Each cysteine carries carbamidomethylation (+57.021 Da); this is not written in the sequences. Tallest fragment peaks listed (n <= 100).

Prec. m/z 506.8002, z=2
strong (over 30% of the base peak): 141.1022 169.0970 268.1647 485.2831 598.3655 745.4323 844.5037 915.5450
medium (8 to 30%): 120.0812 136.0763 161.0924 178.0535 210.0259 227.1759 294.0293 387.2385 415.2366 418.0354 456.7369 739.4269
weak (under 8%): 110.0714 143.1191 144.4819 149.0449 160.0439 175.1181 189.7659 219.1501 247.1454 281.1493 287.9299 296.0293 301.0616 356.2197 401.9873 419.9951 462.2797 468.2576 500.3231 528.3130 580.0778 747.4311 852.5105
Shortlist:
- PAVFIPVNR, near certain
Bond coverage: 6 of 8
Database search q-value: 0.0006
Protein: Probable ATP-dependent RNA helicase DHX37 (DHX37, Q8IY37)
Protein's organism: Homo sapiens
Ions assigned: 175.1181 = y1, 485.2831 = y4, 598.3655 = y5, 745.4323 = y6, 844.5037 = y7, 915.5450 = y8, 169.0970 = b2, 268.1647 = b3, 415.2366 = b4, 528.3130 = b5, 468.2576 = y4-17, 141.1022 = a2, 387.2385 = a4, 500.3231 = a5, 219.1501 = internal-VF-28, 247.1454 = internal-VF, 120.0812 = imm(F)

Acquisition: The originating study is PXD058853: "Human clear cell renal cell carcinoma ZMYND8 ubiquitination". The sample was sourced from Homo sapiens. Sample details: strain: HEK293T; material: cell lysate immunoprecipitate; genotype: overexpression of tagged ZMYND8, ubiquitin and SPOP. The proteins were cleaved with trypsin. Run on LTQ Orbitrap Elite. Multiply charged fragments may be listed at their singly charged m/z, since the data were charge-deconvoluted.